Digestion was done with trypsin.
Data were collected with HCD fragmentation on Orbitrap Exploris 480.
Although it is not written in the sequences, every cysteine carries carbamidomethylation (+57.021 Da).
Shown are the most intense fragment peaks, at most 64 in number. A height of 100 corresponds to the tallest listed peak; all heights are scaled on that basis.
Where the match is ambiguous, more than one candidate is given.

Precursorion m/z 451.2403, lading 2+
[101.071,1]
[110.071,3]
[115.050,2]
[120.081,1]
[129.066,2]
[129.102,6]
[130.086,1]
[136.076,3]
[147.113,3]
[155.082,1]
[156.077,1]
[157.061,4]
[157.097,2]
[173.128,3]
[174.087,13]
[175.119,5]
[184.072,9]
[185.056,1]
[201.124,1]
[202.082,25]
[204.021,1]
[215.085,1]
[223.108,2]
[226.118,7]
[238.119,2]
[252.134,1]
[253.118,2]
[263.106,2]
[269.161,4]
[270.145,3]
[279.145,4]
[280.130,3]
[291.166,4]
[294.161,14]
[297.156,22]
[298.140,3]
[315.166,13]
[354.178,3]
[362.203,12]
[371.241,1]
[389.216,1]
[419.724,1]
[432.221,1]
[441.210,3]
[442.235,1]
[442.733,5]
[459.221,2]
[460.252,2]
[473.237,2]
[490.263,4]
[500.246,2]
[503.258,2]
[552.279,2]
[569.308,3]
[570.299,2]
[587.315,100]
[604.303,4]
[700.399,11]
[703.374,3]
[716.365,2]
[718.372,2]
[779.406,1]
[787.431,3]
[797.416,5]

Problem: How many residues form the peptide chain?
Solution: A total of 9 residues.

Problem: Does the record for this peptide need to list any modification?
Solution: No, there is none to report.

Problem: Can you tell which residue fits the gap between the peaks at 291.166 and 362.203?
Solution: Gap 71.037: alanine (A), residue mass 71.037.

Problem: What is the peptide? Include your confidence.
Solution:
* NSIPQAGSK: 99%

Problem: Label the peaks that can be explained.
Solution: 147.11: y(1), 291.17: y(3), 362.20: y(4), 490.26: y(5), 587.32: y(6), 294.16: y(6)^2, 700.40: y(7), 787.43: y(8), 202.08: b(2), 315.17: b(3), 129.10: y(1)-H2O, 130.09: y(1)-NH3, 473.24: y(5)-NH3, 569.31: y(6)-H2O, 184.07: b(2)-H2O, 185.06: b(2)-NH3, 297.16: b(3)-H2O, 298.14: b(3)-NH3, 174.09: a(2), 442.24: precursor-H2O^2, 129.07: int. AG, 173.13: int. SI-CO, 201.12: int. SI, 226.12: int. PQ, 354.18: int. PQAG, 441.21: int. PQAGS, 101.07: imm. Q

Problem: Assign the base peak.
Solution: The ion at m/z 587.315 is y(6), corresponding to the last 6 residues (PQAGSK), charge 1+.

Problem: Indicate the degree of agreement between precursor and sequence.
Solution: The theoretical value, m/z 451.2405, yields a relative error of -0.5 ppm.